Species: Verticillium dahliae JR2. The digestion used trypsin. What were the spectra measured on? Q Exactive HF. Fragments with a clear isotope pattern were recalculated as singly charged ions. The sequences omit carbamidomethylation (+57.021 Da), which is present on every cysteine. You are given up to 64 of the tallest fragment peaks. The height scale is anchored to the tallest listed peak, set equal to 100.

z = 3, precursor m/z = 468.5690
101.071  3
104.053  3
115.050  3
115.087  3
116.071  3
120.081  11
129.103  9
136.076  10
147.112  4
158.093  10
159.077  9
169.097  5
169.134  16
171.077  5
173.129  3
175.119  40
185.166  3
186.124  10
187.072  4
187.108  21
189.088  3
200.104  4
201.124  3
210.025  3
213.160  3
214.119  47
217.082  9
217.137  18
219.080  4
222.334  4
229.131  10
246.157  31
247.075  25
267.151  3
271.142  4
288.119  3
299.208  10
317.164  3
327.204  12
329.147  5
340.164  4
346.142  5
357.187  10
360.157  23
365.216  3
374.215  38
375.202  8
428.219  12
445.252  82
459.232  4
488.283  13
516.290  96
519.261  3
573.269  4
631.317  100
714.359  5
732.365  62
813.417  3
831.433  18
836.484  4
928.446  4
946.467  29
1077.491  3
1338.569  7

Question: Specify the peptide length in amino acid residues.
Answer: The peptide is 14 residues long.

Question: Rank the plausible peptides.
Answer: GGVIMDVTDAAQAR, secure

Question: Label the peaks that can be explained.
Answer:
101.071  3 [imm(Q)]
104.053  3 [imm(M)]
115.050  3 [b2]
115.087  3 [?]
116.071  3 [?]
120.081  11 [?]
129.103  9 [?]
136.076  10 [?]
147.112  4 [?]
158.093  10 [y1-NH3]
159.077  9 [internal-DA-CO]
169.097  5 [?]
169.134  16 [?]
171.077  5 [?]
173.129  3 [internal-VT-CO]
175.119  40 [y1]
185.166  3 [internal-VI-CO]
186.124  10 [a3]
187.072  4 [internal-DA]
187.108  21 [?]
189.088  3 [internal-TD-CO]
200.104  4 [internal-AQ]
201.124  3 [internal-VT]
210.025  3 [?]
213.160  3 [internal-VI]
214.119  47 [b3]
217.082  9 [internal-TD]
217.137  18 [?]
219.080  4 [internal-MD-CO]
222.334  4 [?]
229.131  10 [y2-NH3]
246.157  31 [y2]
247.075  25 [internal-MD]
267.151  3 [?]
271.142  4 [internal-AAQ]
288.119  3 [internal-TDA]
299.208  10 [a4]
317.164  3 [?]
327.204  12 [b4]
329.147  5 [?]
340.164  4 [?]
346.142  5 [internal-MDV]
357.187  10 [y3-NH3]
360.157  23 [internal-IMD]
365.216  3 [?]
374.215  38 [y3]
375.202  8 [?]
428.219  12 [?]
445.252  82 [y4]
459.232  4 [?]
488.283  13 [?]
516.290  96 [y5]
519.261  3 [?]
573.269  4 [b6]
631.317  100 [y6]
714.359  5 [y7-H2O]
732.365  62 [y7]
813.417  3 [y8-H2O]
831.433  18 [y8]
836.484  4 [?]
928.446  4 [y9-H2O]
946.467  29 [y9]
1077.491  3 [y10]
1338.569  7 [?]

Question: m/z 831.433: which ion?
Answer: The ion y8 accounts for m/z 831.433: the last 8 residues (VTDAAQAR), charge 1+.

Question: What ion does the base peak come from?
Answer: That's y6 at m/z 631.317, in other words the last 6 residues (DAAQAR), charge 1+.